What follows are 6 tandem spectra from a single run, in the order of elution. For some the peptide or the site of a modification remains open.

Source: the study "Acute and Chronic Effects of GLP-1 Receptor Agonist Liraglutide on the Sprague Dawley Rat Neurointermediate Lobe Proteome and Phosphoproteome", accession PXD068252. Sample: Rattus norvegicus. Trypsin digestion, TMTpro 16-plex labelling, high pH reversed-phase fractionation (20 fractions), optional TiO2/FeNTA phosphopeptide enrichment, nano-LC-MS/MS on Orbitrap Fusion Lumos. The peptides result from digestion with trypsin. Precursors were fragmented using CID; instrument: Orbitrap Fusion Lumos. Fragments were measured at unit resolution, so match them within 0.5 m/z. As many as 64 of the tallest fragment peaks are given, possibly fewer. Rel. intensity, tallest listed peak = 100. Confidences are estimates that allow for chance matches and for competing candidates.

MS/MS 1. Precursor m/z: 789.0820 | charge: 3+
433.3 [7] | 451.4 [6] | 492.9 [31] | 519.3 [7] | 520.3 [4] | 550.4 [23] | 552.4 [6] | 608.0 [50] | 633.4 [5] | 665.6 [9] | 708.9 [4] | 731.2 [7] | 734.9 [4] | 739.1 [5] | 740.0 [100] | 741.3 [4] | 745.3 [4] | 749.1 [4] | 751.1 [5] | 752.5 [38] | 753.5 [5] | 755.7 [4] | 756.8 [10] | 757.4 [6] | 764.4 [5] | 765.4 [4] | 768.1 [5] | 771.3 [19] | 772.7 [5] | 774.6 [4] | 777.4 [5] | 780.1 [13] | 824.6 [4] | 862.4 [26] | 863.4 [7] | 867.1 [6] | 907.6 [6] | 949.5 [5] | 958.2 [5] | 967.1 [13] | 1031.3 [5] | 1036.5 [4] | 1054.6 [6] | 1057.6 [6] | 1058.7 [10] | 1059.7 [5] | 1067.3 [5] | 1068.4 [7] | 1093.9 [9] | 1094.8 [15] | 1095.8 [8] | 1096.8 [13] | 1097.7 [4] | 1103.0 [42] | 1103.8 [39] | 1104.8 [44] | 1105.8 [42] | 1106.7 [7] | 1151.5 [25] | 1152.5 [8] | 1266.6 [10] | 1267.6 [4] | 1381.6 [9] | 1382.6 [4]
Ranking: {"(tmtpro)-QAENDSSN(deam)DDK(tmtpro)TK(tmtpro)": 0.99}
Chemical formula: C79[13C]21H164N20[15N]6O38; Mass error: +0.6 ppm; Cleavages seen: 10 of 12
Ions assigned:
y1 451.4
y2 552.4
y3(2+) 492.9
y4(2+) 550.4
y5(2+) 608.0
y6(2+) 665.6
y7(2+) 708.9
y8(2+) 752.5
y10(2+) 867.1
y12(2+) 967.1
b3 633.4
b5 862.4
b6 949.5
b7 1036.5
b8 1151.5
b9 1266.6
b10 1381.6
b11(2+) 907.6
b5+i 863.4
b8+i 1152.5
b9+i 1267.6
b10+i 1382.6

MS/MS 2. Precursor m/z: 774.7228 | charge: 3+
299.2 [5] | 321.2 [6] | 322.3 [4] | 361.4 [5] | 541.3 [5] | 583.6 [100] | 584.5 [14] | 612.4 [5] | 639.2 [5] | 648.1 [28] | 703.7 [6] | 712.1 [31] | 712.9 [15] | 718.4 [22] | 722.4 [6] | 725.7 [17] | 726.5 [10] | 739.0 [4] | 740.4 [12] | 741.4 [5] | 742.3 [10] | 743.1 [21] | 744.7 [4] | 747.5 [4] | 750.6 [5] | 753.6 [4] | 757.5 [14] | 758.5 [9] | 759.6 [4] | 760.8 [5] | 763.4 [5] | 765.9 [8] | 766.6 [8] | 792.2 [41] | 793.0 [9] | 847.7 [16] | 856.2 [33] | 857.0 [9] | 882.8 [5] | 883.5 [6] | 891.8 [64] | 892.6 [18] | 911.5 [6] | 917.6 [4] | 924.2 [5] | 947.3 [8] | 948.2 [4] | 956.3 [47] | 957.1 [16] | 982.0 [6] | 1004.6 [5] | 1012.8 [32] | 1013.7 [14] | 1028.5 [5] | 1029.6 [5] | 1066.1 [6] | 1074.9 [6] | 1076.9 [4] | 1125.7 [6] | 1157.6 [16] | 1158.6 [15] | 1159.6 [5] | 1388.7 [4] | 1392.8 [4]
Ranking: {"VAQLEAQC(cam)QEPC(cam)K(tmtpro)DSVR": 0.99}
Chemical formula: C89[13C]7H161N27[15N]2O33S2; Mass error: +1.6 ppm; Cleavages seen: 11 of 16
Ions assigned:
y3 361.4
y7(2+) 583.6
y8(2+) 648.1
y9(2+) 712.1
y10(2+) 792.2
y11(2+) 856.2
y12(2+) 891.8
y13(2+) 956.3
y14(2+) 1012.8
y15(3+) 718.4
b3 299.2
b5 541.3
b6 612.4
b7 740.4
b9 1028.5
b10 1157.6
b13(2+) 924.2
b7-H2O 722.4
b7+i 741.4

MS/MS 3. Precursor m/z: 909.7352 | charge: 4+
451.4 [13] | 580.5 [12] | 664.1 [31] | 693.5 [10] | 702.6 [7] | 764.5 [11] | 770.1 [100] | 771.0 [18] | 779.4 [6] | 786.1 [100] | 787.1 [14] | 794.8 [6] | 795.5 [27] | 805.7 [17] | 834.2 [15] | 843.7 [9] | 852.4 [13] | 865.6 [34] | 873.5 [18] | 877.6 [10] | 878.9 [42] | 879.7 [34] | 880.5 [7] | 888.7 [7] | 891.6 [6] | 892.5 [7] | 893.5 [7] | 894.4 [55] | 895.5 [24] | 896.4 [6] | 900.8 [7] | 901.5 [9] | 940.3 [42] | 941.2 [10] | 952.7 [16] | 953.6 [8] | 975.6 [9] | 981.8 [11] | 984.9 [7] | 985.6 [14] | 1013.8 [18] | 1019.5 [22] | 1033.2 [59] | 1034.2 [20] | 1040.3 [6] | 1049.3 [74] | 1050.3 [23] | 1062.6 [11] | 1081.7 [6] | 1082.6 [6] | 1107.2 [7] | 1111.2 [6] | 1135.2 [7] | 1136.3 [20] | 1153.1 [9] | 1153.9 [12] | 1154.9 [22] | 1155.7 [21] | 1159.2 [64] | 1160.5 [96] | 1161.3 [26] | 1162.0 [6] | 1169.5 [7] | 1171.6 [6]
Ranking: {"(tmtpro)-SEEEDK(tmtpro)PDAGPDADGK(tmtpro)ESTAIEK(tmtpro) at M+1": 0.99}
Chemical formula: C130[13C]28H256N30[15N]8O57; Cleavages seen: 16 of 22
Ions assigned:
y1 451.4
y3 693.5
y4 764.5
y5 865.6
y6 952.7
y7 1081.7
y9(2+) 786.1
y10(2+) 843.7
y11(2+) 878.9
y14(2+) 1013.8
y15(2+) 1049.3
b4 779.4
b5 894.4
b6(2+) 664.1
b8(2+) 770.1
b9(2+) 805.7
b10(2+) 834.2
b12(2+) 940.3
b13(2+) 975.6
b14(2+) 1033.2
b16(3+) 852.4
b20(3+) 981.8
b21(3+) 1019.5
b11-H2O(2+) 873.5
y2 or y11-H2O(3+) 580.5
b5+i 895.5
y6+i 953.6

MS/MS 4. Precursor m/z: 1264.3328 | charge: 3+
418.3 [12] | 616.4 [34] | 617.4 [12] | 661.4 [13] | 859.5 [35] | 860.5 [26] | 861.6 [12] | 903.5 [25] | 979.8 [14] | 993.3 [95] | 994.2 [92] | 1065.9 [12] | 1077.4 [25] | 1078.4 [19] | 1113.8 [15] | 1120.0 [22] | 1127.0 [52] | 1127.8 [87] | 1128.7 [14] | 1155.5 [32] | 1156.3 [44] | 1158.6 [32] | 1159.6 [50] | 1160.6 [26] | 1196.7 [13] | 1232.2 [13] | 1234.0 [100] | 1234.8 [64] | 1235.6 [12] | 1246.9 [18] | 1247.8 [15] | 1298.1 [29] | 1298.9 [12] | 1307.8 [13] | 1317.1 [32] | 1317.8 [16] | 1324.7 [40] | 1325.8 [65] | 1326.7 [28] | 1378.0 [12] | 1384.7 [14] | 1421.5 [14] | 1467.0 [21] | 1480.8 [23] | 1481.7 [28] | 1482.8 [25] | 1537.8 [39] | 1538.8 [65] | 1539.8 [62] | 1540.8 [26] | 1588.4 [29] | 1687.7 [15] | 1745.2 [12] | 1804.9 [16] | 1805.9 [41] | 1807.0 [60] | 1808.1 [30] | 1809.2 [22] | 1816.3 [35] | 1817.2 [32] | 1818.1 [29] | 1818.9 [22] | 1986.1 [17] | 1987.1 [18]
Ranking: {"(tmtpro)-ISNSASSSGTGAPMK(tmtpro)PAVGPPQPSDQDTLVQR at M+2": 0.50, "(tmtpro)-ISNSASSSGTGAPMK(tmtpro)PAVGPPQPSDQ(deam)DTLVQR at M+1": 0.15, "(tmtpro)-ISNSASSSGTGAPMK(tmtpro)PAVGPPQPSDQDTLVQ(deam)R at M+1": 0.15, "(tmtpro)-ISNSASSSGTGAPMK(tmtpro)PAVGPPQ(deam)PSDQDTLVQR at M+1": 0.10}
Ions assigned (best match):
y5 616.4
y7 859.5
y10 1158.6
y13 1480.8
y14 1537.8
y17 1804.9
b1 418.3
b10 1196.7
b12 1324.7
b15(2+) 993.3
b17(2+) 1077.4
b18(2+) 1127.0
b19(2+) 1155.5
y5+i 617.4

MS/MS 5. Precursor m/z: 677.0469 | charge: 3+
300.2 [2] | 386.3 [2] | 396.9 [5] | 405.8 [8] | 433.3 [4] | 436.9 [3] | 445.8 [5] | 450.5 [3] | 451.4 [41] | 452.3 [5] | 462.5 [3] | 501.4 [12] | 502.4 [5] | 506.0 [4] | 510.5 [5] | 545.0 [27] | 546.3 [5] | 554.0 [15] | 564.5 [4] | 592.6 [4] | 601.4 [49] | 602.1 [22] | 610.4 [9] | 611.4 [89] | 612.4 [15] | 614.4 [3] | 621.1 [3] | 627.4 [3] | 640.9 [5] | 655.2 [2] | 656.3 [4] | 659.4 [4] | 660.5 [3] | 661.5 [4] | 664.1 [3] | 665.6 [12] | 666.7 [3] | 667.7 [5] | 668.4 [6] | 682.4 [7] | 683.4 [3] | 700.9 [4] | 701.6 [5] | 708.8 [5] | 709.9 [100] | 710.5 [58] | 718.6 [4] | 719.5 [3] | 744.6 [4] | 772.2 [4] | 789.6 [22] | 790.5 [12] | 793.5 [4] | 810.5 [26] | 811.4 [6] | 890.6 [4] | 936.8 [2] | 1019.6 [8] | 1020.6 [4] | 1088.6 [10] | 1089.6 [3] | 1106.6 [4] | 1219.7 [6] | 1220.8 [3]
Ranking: {"(tmtpro)-QIGSVTESLQAC(cam)K(tmtpro)": 0.70, "(tmtpro)-QIGSVTESIQAC(cam)K(tmtpro)": 0.30}
Ions assigned (best match):
y1 451.4
y2 611.4
y3 682.4
y4 810.5
y4(2+) 405.8
y6(2+) 506.0
y8(2+) 621.1
b2 546.3
b5 789.6
b6 890.6
b6(2+) 445.8
b7 1019.6
b7(2+) 510.5
b8 1106.6
b8(2+) 554.0
b9 1219.7
b9(2+) 610.4
b11(2+) 709.9
y4-NH3 793.5
b7-H2O(2+) 501.4
b8-H2O 1088.6
b8-H2O(2+) 545.0
b9-H2O(2+) 601.4
b10-H2O(2+) 665.6
y1+i 452.3
y2+i 612.4
y3+i 683.4
b5+i 790.5
y4+i 811.4
b7+i 1020.6
b9+i 1220.8

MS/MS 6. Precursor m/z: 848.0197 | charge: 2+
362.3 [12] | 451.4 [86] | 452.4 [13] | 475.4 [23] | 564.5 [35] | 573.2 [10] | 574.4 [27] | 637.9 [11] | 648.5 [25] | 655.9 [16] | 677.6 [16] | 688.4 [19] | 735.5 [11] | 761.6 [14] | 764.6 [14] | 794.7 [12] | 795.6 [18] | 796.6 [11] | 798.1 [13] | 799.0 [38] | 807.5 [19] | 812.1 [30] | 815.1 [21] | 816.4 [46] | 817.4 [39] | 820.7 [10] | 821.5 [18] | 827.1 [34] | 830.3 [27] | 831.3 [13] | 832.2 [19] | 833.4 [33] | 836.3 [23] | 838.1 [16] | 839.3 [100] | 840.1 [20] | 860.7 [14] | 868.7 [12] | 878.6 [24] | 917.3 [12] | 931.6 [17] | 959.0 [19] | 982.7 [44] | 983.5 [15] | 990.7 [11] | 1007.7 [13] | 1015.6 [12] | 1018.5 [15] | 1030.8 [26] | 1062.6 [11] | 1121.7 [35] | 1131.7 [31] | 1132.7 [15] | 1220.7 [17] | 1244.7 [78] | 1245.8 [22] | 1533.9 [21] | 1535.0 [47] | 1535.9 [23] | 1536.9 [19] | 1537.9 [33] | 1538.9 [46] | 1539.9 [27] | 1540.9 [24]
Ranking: {"(tmtpro)-GIVNENSLIK(tmtpro)": 0.99}
Chemical formula: C63[13C]14H133N15[15N]4O22; Mass error: +1.5 ppm; Cleavages seen: 9 of 9; Specificity: one end was not made by the enzyme
Ions assigned:
y1 451.4
y2 564.5
y3 677.6
y4 764.6
y5 878.6
y6 1007.7
y7 1121.7
y8 1220.7
b1 362.3
b2 475.4
b3 574.4
b4 688.4
b6 931.6
b7 1018.5
b8 1131.7
b9 1244.7
precursor-H2O(2+) 839.3
y1+i 452.4
b8+i 1132.7
b9+i 1245.8